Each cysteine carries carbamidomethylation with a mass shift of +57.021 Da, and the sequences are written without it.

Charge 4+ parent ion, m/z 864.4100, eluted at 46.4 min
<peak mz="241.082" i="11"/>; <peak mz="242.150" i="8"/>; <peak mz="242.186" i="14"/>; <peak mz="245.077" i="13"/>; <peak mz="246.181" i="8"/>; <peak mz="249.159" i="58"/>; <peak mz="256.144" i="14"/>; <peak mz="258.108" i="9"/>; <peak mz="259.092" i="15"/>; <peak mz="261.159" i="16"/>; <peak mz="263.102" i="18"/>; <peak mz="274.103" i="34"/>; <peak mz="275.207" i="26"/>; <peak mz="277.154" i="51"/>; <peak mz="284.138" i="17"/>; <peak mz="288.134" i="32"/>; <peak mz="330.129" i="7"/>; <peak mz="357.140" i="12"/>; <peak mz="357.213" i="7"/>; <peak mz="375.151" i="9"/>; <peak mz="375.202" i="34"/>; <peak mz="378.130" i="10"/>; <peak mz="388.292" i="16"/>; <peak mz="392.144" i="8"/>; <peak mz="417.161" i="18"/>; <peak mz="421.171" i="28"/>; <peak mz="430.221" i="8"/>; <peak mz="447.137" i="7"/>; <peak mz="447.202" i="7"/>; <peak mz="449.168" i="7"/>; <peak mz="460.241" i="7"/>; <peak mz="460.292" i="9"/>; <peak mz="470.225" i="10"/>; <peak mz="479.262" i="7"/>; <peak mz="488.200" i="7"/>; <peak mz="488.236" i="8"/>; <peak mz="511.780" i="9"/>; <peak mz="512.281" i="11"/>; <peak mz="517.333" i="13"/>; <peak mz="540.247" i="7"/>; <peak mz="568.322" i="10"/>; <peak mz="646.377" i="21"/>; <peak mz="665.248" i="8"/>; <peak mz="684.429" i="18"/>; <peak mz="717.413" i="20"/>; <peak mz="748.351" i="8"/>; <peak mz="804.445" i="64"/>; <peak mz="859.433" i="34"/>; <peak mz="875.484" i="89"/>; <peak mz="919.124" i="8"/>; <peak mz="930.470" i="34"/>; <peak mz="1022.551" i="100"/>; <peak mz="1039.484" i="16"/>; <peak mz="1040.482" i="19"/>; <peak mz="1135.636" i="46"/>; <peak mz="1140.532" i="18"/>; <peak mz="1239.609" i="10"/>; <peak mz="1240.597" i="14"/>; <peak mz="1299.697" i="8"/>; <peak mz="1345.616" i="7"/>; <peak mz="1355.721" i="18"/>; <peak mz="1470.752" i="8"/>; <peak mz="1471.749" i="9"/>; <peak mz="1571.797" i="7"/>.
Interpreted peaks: y2 (275.21); y3 (388.29); y4 (517.33); y5 (646.38); y6 (717.41); y7 (804.45); y8 (875.48); y9 (1022.55); y9^2 (511.78); y10 (1135.64); y10^2 (568.32); y12 (1355.72); y13 (1470.75); y14 (1571.80); b4 (421.17); b3-H2O (288.13); internal-EE-H2O (241.08); internal-LQ (242.15); internal-LK (242.19); internal-DE (245.08); internal-YL-CO (249.16); internal-QE (258.11); internal-EE (259.09); internal-DF (263.10); internal-SAD (274.10); internal-YL (277.15); internal-AEE (330.13); internal-DLK (357.21); internal-DFD (378.13); internal-FDE (392.14); internal-SAEE (417.16); internal-DESD (447.14); internal-ADFD (449.17); y9^2 13C (512.28); y13 13C (1471.75)
Candidate: FSADFDESDLKLQEEETDGYLFASAEEIKK
How sure: 45%
Also possible: FSADFDESDIKLQEEETDGYLFASAEEIKK (prob. 45%)
I/L variants: identical fragment masses.
Probably mixed in: LFNIVTPDNAYFGQK, 2+, precursor 863.95. Ions: b2 (261.16); b3 (375.20); y4 (479.26); y9 (1039.48); y10 (1140.53)

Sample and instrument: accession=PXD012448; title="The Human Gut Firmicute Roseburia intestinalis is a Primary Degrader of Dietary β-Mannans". Origin (species): Roseburia intestinalis L1-82. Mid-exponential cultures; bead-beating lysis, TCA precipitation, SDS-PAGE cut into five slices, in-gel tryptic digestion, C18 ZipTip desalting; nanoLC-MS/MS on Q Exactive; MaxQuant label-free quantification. Sample conditions: strain: L1-82; genome: PRJNA30005; medium: YCFA with 0.5% acetylated galactoglucomannan; time: mid-exponential phase. Digestion protease: trypsin. Fragment spectra were generated by HCD and measured on Q Exactive.